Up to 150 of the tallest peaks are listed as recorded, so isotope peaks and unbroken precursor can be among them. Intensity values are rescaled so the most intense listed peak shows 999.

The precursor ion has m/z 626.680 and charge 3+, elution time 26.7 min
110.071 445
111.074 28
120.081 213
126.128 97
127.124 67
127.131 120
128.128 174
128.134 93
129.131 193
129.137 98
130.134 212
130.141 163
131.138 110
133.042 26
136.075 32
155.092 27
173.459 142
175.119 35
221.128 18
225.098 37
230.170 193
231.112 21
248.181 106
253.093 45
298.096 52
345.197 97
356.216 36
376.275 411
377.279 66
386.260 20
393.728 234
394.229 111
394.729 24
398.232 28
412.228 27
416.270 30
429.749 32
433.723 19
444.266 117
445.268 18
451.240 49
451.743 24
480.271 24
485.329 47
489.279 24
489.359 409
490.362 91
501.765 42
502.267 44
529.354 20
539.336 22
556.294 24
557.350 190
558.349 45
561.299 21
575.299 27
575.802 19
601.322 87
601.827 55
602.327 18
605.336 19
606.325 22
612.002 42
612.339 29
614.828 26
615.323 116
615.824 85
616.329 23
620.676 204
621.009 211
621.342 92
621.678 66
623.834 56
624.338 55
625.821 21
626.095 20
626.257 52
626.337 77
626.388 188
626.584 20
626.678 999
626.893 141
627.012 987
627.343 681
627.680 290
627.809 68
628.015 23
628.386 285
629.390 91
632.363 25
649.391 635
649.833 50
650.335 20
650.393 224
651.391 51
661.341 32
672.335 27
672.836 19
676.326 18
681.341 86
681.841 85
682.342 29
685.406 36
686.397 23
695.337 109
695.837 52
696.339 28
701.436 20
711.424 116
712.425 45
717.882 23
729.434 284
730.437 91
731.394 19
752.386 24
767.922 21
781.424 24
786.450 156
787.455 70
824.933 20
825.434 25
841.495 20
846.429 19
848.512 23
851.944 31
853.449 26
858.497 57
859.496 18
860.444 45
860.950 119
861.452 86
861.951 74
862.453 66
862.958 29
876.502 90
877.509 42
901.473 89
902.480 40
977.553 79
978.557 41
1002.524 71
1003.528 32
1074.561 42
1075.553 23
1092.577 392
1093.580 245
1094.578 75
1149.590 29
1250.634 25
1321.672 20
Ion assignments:
- y1 +K[TMT6plex], 376.28
- y2 +I, 489.36
- y3 +C[Carbamidomethyl], 649.39
- y4 +H, 786.45
- y4^2+, 393.73
- y5 +D, 901.47
- y5^2+, 451.24
- y6 +T, 1002.52
- y6^2+, 501.77
- y7 +F, 1149.59
- y7^2+, 575.30
- y8 +T, 1250.63
- y9 +A, 1321.67
- y9^2+, 661.34
- y10^2+ +I, 717.88
- b1 +[TMT6plex]-D, 345.20
- b2 +V, 444.27
- b3 +I, 557.35
- b4 +A, 628.39
- b5 +T, 729.43
- b6 +F, 876.50
- b7 +T, 977.55
- b8 +D, 1092.58
- b9^2+ +H, 615.32
- b10^2+ +C[Carbamidomethyl], 695.34
- y3-NH3, 632.36
- b3-H2O, 539.34
- b5-H2O, 711.42
- b6-H2O, 858.50
- b8-H2O, 1074.56
- a2, 416.27
- a3, 529.35
- a5, 701.44
- a6, 848.51
- parent-H2O^3+, 620.68
- parent^3+, 626.68
- DH-CO internal, 225.10
- DH internal, 253.09
- HC[Carbamidomethyl] internal, 298.10
- imm. H, 110.07
- imm. F, 120.08
- imm. C(cam), 133.04
- whole tag, 230.17
- reporter ion, 126.13
- reporter ion, 127.12
- reporter ion, 127.13
- reporter ion, 128.13
- reporter ion, 128.13
- reporter ion, 129.13
- reporter ion, 129.14
- reporter ion, 130.13
- reporter ion, 130.14
- reporter ion, 131.14
- imm. H 13C, 111.07
- y1 13C, 377.28
- y4^2+ 13C, 394.23
- y4^2+ 13C2, 394.73
- b2 13C, 445.27
- y5^2+ 13C, 451.74
- y2 13C, 490.36
- y6^2+ 13C, 502.27
- b3 13C, 558.35
- y7^2+ 13C, 575.80
- b9^2+ 13C, 615.82
- b9^2+ 13C2, 616.33
- parent-H2O^3+ 13C, 621.01
- parent-H2O^3+ 13C2, 621.34
- parent-H2O^3+ 13C3, 621.68
- parent^3+ 13C, 627.01
- parent^3+ 13C2, 627.34
- parent^3+ 13C3, 627.68
- b4 13C, 629.39
- y3 13C, 650.39
- y3 13C2, 651.39
- b10^2+ 13C, 695.84
- b10^2+ 13C2, 696.34
- b5-H2O 13C, 712.43
- b5 13C, 730.44
- y4 13C, 787.46
- b6-H2O 13C, 859.50
- b6 13C, 877.51
- y5 13C, 902.48
- b7 13C, 978.56
- y6 13C, 1003.53
- b8 13C, 1093.58
- b8 13C2, 1094.58
Candidates, best first:
#1 [TMT6plex]-DVIATFTDHC[Carbamidomethyl]IK[TMT6plex], confident
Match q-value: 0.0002 | Source protein: Zinc finger ZZ-type and EF-hand domain-containing protein 1 (ZZEF1, O43149) | Species: Homo sapiens | Residues whose order the peaks leave open: none

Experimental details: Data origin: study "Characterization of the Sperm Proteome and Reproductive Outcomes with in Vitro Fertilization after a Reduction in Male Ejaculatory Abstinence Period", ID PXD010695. Taxon: Homo sapiens. Sperm proteins digested with trypsin; label-free LC-MS/MS proteomics and analysis of lysine modifications (trimethyl, butyryl, propionyl, malonyl). Proteins were cut into peptides with trypsin. These are HCD spectra acquired on Orbitrap Fusion.